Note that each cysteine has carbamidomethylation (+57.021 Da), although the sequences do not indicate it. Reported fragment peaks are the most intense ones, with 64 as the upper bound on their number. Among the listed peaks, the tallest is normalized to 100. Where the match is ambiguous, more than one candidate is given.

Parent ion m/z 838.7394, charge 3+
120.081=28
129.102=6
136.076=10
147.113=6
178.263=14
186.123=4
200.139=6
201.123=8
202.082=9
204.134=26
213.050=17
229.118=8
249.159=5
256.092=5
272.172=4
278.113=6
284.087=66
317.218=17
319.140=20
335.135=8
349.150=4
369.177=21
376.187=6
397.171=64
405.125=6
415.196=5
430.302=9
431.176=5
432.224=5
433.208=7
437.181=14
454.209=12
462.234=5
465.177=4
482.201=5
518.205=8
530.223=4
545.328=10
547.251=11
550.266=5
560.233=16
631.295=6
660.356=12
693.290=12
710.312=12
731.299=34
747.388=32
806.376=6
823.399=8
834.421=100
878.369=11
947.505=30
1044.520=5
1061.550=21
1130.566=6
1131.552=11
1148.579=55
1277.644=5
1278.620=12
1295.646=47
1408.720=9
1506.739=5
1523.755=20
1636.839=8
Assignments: [(147.113, "y_1 +K"), (204.134, "y_2 +G"), (317.218, "y_3 +L"), (430.302, "y_4 +L"), (545.328, "y_5 +D"), (660.356, "y_6 +D"), (747.388, "y_7 +S"), (834.421, "y_8 +S"), (947.505, "y_9 +L"), (1061.550, "y_10 +N"), (1148.579, "y_11 +S"), (1295.646, "y_12 +F"), (1408.720, "y_13 +I"), (1523.755, "y_14 +D"), (1636.839, "y_15 +I"), (213.050, "b_2 +DN[Ammonia-loss]"), (284.087, "b_3 +A"), (397.171, "b_4 +I"), (560.233, "b_5 +Y"), (731.299, "b_7 +NG"), (878.369, "b_8 +F"), (129.102, "y_1-H2O"), (186.123, "y_2-H2O"), (1044.520, "y_10-NH3"), (1130.566, "y_11-H2O"), (1131.552, "y_11-NH3"), (1277.644, "y_12-H2O"), (1278.620, "y_12-NH3"), (1506.739, "y_14-NH3"), (256.092, "a_3"), (369.177, "a_4"), (201.123, "int(LS)"), (202.082, "int(SN)"), (229.118, "int(ID)"), (278.113, "int(YN)"), (319.140, "int(NGF)"), (335.135, "int(YNG)"), (349.150, "int(FSN)"), (376.187, "int(FID)"), (405.125, "int(SSDD)"), (431.176, "int(SDDL)"), (432.224, "int(NGFI)"), (433.208, "int(GFID)"), (462.234, "int(AIYN)"), (482.201, "int(YNGF)"), (120.081, "immonium F"), (136.076, "immonium Y")]
Candidates:
- DN[Ammonia-loss]AIYNGFIDIFSNLSSDDLLGK (confidence 75%)

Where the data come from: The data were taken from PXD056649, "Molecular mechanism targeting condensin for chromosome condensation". The biological source of the sample is Saccharomyces cerevisiae. Recorded for this sample: material: recombinant full-length Sgo1 with condensin holo-complex; treatment: BS3 crosslinking; extract: gel band, GluC then trypsin digest. The protease used was trypsin. Acquired on Orbitrap Fusion Lumos.